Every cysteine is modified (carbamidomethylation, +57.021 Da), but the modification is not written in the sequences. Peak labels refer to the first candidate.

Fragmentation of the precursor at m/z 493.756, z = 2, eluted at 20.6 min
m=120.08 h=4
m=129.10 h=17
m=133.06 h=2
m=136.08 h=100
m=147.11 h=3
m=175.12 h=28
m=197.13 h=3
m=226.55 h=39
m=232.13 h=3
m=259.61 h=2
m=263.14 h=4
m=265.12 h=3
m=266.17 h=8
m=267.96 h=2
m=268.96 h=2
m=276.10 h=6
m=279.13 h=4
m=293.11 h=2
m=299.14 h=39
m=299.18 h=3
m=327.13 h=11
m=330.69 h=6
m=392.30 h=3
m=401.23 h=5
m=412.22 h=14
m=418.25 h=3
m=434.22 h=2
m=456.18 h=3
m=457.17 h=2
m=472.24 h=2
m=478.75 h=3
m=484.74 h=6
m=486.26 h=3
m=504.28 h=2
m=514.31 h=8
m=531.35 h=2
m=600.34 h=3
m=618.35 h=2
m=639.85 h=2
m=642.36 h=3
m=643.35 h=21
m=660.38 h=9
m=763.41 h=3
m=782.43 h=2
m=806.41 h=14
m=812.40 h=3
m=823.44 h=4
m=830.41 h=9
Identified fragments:
- y1, 175.12
- y3, 418.25
- y4^2, 266.17
- y5, 660.38
- y5^2, 330.69
- y6, 823.44
- y6^2, 412.22
- b2, 327.13
- b3, 456.18
- b6, 812.40
- y3-NH3, 401.23
- y4-NH3, 514.31
- y5-H2O, 642.36
- y5-NH3, 643.35
- y6-NH3, 806.41
- a2, 299.14
- precursor-H2O^2, 484.74
- int YE-CO, 265.12
- int YE, 293.11
- imm. Y, 136.08
Match: YYELSRR
How sure: 0.99
Formula: C44H67N13O13
Matched intensity: 68%
Backbone bonds with an ion: 5 of 6
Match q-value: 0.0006
Taxon: Fervidobacterium changbaicum
Order taken from the database: S5-R6

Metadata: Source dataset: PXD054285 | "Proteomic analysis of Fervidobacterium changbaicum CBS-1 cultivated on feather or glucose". Sample from Fervidobacterium changbaicum. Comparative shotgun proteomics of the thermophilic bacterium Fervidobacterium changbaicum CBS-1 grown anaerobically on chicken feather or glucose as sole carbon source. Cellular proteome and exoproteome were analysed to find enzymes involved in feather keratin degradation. Sample conditions: strain: CBS-1; genome: CP026721. Proteins were proteolysed with trypsin. The instrument in this experiment was Orbitrap Exploris 480.